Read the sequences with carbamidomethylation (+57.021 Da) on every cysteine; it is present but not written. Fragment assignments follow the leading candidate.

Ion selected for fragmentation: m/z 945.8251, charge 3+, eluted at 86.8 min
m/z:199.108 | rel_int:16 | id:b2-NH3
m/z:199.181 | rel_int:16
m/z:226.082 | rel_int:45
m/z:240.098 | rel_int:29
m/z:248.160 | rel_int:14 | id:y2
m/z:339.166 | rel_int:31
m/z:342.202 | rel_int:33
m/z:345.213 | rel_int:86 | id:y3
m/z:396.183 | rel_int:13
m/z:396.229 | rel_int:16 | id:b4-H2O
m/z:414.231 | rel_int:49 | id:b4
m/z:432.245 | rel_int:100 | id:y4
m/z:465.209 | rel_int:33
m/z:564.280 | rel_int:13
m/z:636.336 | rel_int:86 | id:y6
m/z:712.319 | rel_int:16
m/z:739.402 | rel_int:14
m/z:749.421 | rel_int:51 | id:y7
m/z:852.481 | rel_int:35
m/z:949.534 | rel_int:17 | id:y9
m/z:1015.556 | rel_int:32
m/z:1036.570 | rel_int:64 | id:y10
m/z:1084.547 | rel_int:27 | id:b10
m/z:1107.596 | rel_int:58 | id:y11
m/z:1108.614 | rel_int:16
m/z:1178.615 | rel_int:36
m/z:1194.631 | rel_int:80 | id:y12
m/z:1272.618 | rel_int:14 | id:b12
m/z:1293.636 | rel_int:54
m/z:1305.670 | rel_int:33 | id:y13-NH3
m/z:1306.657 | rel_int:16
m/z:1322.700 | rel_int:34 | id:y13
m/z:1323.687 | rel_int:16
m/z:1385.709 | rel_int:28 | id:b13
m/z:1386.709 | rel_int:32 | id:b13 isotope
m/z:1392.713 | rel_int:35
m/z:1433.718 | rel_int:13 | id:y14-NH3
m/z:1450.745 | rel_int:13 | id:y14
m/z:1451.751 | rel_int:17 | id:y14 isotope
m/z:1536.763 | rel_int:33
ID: KSPTPPPFMTSTLQQSASSLLGFSPTK
Chance of being right: 99%
Molecular formula: C127H203N31O40S | Precursor error: +0.4 ppm | Backbone bonds with an ion: 14 of 26 | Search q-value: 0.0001 | Protein match: DNA topoisomerase 1 (topA, P55991) | Residues the ladder does not order: K1-T4, P5-T10, S11-T12, S19-L20, G22-F23, T26-K27

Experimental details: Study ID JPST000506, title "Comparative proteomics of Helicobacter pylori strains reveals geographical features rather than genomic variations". The peptides result from digestion with trypsin.